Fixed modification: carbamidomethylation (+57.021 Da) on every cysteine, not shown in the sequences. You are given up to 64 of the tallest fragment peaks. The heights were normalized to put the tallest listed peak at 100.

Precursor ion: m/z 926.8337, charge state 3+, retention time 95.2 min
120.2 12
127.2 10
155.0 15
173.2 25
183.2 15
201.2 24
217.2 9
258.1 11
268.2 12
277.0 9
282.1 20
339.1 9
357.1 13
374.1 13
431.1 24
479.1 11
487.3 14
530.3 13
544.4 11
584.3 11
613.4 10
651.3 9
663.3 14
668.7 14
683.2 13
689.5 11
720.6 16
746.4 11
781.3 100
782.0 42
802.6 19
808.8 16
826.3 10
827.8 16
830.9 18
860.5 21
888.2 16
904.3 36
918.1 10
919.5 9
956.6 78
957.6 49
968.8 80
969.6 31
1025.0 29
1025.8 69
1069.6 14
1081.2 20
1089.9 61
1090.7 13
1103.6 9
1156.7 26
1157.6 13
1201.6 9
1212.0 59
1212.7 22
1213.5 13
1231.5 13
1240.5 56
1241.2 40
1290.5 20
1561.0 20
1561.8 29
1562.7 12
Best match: VTVGPFEIEFVPVAHSIPESNAVAIR
Estimated confidence: secure
Modified residues: none
Elemental formula: C128H200N32O37
Share of listed intensity explained: 52%
Cleavages seen: 12 of 25
Observed mass: 2777.479 Da
Order not shown by the fragments: V1-T2, P5-F6, E7-I8, P12-V13, A14-H15, P18-R26
Assigned peaks: 120.2 is imm. F; 173.2 is a_2; 183.2 is b_2-H2O; 201.2 is b_2; 357.1 is b_4; 479.1 is y_9++; 683.2 is y_13++; 781.3 is y_15++; 830.9 is y_16++; 860.5 is y_24+++; 904.3 is y_17++; 956.6 is y_9; 957.6 is y_9 isotope; 968.8 is y_18++; 1025.0 is b_19++ or y_19++; 1069.6 is y_10; 1089.9 is y_20++; 1156.7 is y_11; 1157.6 is y_11 isotope; 1212.0 is y_22++; 1240.5 is y_23++; 1561.0 is y_15

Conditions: Sample origin: Methylorubrum extorquens PA1. Sample details: strain: PA1; material: bacterial cells. The digesting enzyme was trypsin. Acquired on Orbitrap Fusion with HCD. Expect fragment mass errors of up to 0.5 m/z.